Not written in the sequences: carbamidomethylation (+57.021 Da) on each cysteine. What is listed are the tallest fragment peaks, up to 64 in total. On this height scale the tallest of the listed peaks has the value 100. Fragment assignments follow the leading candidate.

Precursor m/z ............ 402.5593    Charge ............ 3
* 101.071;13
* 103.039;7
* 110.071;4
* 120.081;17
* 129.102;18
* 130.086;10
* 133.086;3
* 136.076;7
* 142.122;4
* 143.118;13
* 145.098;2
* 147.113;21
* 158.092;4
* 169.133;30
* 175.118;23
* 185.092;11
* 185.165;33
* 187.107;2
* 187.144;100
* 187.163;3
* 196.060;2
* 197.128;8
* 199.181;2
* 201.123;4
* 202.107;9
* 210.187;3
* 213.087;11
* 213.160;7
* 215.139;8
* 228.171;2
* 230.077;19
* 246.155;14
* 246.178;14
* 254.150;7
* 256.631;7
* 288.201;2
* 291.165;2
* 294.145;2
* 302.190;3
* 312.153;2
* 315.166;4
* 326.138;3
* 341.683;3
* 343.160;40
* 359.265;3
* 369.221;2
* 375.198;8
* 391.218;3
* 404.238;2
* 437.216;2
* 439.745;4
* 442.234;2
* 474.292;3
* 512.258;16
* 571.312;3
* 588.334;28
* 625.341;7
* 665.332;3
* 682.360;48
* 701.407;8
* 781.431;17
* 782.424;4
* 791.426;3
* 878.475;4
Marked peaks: 175.12: y1, 246.16: y2, 375.20: y3, 512.26: y4, 256.63: y4^2, 625.34: y5, 682.36: y6, 341.68: y6^2, 781.43: y7, 391.22: y7^2, 878.48: y8, 439.75: y8^2, 213.16: b2, 158.09: y1-NH3, 665.33: y6-NH3, 185.17: a2, 254.15: PVG internal, 312.15: VDP internal, 437.22: GLHE internal, 110.07: immonium H
First choice: IVDPVGLHEAR [secure]
PTMs: none
Precursor error: -0.3 ppm
Share of listed intensity explained: 32%
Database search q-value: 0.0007
Protein match: Aminopeptidase N (PTTT1_LOCUS22163, A0A8J9S8T6)
Taxon: Phaeodactylum tricornutum
Order not fixed by the main ion series: I1-V2

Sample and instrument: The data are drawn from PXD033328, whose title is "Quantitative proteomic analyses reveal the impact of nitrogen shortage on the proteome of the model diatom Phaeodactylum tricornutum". The sample comes from Phaeodactylum tricornutum. Experimental condition: strain: Pt1 CCMP2561; material: cells; time: 7 days. enzyme=trypsin. Acquired on Q Exactive HF with HCD.